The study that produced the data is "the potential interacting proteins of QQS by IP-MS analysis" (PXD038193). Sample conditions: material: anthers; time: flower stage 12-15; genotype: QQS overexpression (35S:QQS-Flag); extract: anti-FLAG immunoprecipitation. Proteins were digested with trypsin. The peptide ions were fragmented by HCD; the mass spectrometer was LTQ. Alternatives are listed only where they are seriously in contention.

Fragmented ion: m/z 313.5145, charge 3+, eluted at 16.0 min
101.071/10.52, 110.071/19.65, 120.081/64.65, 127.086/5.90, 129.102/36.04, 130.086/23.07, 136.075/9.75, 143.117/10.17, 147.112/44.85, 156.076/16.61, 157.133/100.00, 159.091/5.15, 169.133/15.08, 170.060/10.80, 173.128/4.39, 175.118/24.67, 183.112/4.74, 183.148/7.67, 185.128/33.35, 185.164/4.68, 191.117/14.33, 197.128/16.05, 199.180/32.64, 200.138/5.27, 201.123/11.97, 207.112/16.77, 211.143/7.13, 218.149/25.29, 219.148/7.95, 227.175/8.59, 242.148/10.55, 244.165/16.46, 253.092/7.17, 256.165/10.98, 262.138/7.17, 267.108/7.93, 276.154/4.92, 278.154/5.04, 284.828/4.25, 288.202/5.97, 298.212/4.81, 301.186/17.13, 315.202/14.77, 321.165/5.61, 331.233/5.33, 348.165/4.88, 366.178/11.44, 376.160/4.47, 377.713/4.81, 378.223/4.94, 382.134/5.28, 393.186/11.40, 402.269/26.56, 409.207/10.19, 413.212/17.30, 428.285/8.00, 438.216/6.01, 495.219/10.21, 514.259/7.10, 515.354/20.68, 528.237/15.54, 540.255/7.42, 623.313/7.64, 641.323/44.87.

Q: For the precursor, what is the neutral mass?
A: The value is 937.522 Da, the product of (m/z − 1.00728) and 3.

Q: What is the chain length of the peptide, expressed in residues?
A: Length: 8 residues.

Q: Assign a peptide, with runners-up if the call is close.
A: IAILDHEK [near certain, 99%]

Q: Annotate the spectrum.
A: 110.071 Imm-H | 129.102 y1-H2O | 130.086 y1-NH3 | 147.112 y1 | 157.133 a2 | 185.128 b2 | 207.112 y3²⁺ | 276.154 y2 | 298.212 b3 | 321.165 y5²⁺ | 366.178 internal-LDH | 377.713 y6²⁺ | 382.134 internal-DHE | 413.212 y3 | 495.219 internal-LDHE | 528.237 y4 | 623.313 y5-H2O | 641.323 y5